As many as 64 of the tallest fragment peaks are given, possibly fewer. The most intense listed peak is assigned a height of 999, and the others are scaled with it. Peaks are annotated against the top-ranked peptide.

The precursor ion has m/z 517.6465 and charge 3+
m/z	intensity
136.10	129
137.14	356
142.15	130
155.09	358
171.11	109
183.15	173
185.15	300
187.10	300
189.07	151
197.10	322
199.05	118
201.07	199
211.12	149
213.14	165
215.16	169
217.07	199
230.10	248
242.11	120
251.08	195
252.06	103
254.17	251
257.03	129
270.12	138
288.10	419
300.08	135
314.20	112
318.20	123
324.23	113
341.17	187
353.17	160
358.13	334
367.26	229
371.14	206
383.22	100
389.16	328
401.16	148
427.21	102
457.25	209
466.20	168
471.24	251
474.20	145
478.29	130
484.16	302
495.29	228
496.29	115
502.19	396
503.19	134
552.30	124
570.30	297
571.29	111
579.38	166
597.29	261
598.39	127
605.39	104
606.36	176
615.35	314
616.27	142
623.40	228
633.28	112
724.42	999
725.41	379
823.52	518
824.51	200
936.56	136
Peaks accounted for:
137.14: y1-H2O
155.09: y1
187.10: a2
197.10: b2-H2O
215.16: b2
254.17: y2
367.26: y3
474.20: a5
478.29: y4-NH3
495.29: y4
502.19: b5
503.19: b5 isotope
597.29: b6-H2O
598.39: b6-H2O isotope
605.39: y5-H2O
606.36: y5-NH3
615.35: b6
616.27: b6 isotope
623.40: y5
724.42: y6
725.41: y6 isotope
823.52: y7
824.51: y7 isotope
936.56: y8
Interpretation: ITSEALLVTQQLVK[+8.0142], probability 99%
Mods: a heavy SILAC label on K14; Chemical formula: C63[13C]6H123N15[15N]2O22; Calculated mass: 1549.9171 Da; Precursor error: +0.4 ppm; Species: Homo sapiens; Precursor neutral mass: 1549.918 Da; Residues whose order the peaks leave open: I1-T2, S3-A5

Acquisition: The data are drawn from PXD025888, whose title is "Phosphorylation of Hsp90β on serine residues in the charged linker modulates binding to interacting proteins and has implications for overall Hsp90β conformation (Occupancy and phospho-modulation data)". The sample was taken from Homo sapiens. Instrument = Orbitrap Fusion. Fragment m/z values are accurate only to about 0.5.